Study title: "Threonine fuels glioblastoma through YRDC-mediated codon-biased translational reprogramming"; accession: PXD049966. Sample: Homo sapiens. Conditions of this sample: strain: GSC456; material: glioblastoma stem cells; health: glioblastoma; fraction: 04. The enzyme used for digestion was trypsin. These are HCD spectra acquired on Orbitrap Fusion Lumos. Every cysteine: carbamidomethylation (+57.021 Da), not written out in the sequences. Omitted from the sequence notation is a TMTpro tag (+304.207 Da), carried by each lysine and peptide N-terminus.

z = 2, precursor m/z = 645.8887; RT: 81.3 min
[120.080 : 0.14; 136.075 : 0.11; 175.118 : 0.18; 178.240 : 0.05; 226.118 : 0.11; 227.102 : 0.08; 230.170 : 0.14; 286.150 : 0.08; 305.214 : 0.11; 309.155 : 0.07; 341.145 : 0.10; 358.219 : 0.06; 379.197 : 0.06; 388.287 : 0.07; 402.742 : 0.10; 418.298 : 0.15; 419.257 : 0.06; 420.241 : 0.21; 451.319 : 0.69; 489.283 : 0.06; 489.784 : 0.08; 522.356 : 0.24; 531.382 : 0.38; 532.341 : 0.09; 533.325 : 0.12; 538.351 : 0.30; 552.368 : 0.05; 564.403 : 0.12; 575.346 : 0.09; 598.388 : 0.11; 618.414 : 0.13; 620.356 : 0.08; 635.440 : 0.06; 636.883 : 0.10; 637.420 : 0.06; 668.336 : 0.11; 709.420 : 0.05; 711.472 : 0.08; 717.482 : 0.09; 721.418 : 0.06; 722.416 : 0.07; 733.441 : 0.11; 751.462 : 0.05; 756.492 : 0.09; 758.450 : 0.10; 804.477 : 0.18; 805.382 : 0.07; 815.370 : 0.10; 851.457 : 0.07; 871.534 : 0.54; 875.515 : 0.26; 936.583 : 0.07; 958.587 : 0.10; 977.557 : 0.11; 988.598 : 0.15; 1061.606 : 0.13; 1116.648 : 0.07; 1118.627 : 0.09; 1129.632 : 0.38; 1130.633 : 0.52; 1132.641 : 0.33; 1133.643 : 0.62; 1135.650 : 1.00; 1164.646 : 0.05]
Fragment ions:
m/z 175.118: y1
m/z 286.150: y2-NH3
m/z 305.214: cleaved tag
m/z 420.241: b1
m/z 533.325: b2
m/z 620.356: b3
m/z 636.883: prec-H2O^2
m/z 733.441: b4
m/z 758.450: y7
m/z 804.477: b5
m/z 871.534: y8
m/z 875.515: b6
m/z 988.598: b7
m/z 1116.648: b8
Peptide call: DISLAALQR
Est. probability: 0.99
Could also be: none close
Mods: only the fixed ones | Calculated mass: 1289.7628 Da | Error: +0.0 ppm | Bonds covered: 8 of 8 | Observed mass: 1289.763 Da | Order taken from the database: none